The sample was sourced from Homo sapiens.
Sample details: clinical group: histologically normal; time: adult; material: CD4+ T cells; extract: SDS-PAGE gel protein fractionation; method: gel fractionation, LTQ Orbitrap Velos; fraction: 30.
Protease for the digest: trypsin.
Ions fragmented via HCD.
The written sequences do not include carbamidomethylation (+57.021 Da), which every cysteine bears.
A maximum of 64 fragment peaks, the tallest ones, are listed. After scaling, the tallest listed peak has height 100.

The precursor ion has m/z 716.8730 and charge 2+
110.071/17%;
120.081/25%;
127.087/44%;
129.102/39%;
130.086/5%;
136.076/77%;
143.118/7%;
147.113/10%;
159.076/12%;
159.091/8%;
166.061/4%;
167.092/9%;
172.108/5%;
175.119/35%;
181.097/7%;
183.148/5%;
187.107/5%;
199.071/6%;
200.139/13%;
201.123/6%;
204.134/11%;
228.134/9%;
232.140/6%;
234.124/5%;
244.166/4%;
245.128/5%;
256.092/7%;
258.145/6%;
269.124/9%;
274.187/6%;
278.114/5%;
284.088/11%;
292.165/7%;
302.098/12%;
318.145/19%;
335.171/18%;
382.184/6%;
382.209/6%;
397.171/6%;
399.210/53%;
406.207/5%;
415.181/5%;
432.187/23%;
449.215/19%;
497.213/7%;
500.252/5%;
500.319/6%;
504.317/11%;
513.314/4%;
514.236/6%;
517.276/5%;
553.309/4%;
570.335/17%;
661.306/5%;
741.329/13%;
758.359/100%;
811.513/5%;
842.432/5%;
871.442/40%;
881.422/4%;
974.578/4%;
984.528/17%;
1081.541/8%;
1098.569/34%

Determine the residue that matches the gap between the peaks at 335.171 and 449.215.
gap=114.044; residue=asparagine (N); residue mass=114.043

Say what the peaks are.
{"175.119": "y_1+", "399.210": "y_3+", "514.236": "y_4+", "661.306": "y_5+", "758.359": "y_6+", "871.442": "y_7+", "984.528": "y_8+", "1098.569": "y_9+", "335.171": "b_2+", "449.215": "b_3+", "382.184": "y_3-NH3+", "497.213": "y_4-NH3+", "741.329": "y_6-NH3+", "1081.541": "y_9-NH3+", "318.145": "b_2-NH3+", "432.187": "b_3-NH3+", "200.139": "int NI-CO", "228.134": "int NI", "245.128": "int PF", "110.071": "H immonium", "120.081": "F immonium", "136.076": "Y immonium"}

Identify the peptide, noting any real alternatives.
- [Carbamyl]-YKNILPFDHSR (high, 99%)

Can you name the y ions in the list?
y1, y3, y4, y5, y6, y7, y8 and y9.

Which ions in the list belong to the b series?
b2 and b3.

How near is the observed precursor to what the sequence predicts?
The error is +3.9 ppm, given a calculated m/z of 716.8702.